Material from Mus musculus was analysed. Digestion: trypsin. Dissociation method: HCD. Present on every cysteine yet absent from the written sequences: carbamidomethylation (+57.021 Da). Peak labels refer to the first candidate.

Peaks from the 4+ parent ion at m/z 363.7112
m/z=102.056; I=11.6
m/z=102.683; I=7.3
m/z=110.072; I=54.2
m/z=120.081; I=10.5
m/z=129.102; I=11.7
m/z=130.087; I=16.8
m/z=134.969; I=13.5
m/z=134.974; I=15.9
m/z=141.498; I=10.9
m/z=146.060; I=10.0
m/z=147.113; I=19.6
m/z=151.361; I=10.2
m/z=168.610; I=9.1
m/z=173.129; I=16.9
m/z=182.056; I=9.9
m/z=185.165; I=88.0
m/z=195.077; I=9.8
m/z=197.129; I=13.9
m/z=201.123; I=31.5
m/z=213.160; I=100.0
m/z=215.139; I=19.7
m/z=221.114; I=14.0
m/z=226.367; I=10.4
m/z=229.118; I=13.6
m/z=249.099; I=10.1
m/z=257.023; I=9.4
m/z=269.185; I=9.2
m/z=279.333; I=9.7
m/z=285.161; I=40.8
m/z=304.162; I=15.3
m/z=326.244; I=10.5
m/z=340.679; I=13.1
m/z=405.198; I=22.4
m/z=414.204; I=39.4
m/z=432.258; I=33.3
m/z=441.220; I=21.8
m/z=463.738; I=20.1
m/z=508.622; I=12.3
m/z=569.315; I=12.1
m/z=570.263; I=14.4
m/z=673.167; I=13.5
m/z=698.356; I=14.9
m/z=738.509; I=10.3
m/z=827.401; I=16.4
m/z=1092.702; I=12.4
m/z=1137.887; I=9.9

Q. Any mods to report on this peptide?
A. No, none.

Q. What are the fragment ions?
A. 213.160: b2+, 185.165: a2+, 110.072: imm(H), 285.161: y4++, 414.204: y6++, 432.258: y3+, 201.123: internal TV, 405.198: y6-H2O++, 463.738: y7++, 215.139: internal IT, 147.113: y1+, 173.129: internal TV-CO, 130.087: y1-NH3+, 827.401: y6+, 698.356: y5+, 197.129: internal IT-H2O, 229.118: internal VE, 340.679: y5-H2O++, 569.315: y4+, 129.102: y1-H2O+, 102.056: imm(E), 326.244: b3+

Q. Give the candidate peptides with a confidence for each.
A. IVITVVEEHERK (prob. 99%)

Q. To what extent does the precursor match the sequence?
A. We calculate m/z 363.7109, so the error is +0.9 ppm.

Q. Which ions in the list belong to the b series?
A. b2 and b3.